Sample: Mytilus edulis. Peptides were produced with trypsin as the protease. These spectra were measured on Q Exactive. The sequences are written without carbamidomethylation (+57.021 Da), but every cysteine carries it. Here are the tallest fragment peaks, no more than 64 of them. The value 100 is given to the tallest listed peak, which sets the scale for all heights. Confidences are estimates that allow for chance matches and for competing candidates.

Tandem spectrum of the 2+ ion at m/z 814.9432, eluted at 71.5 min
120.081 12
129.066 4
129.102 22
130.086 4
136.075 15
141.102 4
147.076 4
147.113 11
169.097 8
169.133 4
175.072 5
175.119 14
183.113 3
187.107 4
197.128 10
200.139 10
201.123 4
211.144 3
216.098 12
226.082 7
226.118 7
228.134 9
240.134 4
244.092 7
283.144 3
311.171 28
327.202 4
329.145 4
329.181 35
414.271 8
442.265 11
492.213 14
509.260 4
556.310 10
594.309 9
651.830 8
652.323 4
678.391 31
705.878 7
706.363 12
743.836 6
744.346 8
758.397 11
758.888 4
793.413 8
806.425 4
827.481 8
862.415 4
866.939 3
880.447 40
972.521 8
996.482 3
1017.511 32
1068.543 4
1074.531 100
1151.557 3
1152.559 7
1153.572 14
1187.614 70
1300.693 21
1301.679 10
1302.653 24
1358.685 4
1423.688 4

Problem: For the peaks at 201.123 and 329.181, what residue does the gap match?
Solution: The residue mass of glutamine (Q) is 128.059, which matches the gap of 128.058.

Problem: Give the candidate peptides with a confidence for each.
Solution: LSQILGHSDQLYVR (99%)

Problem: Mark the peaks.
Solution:
* 175.119 = y(1)
* 678.391 = y(5)
* 793.413 = y(6)
* 880.447 = y(7)
* 1017.511 = y(8)
* 509.260 = y(8)++
* 1074.531 = y(9)
* 1187.614 = y(10)
* 594.309 = y(10)++
* 1300.693 = y(11)
* 758.397 = y(13)++
* 201.123 = b(2)
* 329.181 = b(3)
* 442.265 = b(4)
* 705.878 = y(12)-H2O++
* 706.363 = y(12)-NH3++
* 183.113 = b(2)-H2O
* 311.171 = b(3)-H2O
* 414.271 = a(4)
* 806.425 = prec-NH3++
* 216.098 = internal-SQ
* 244.092 = internal-DQ
* 136.075 = imm. Y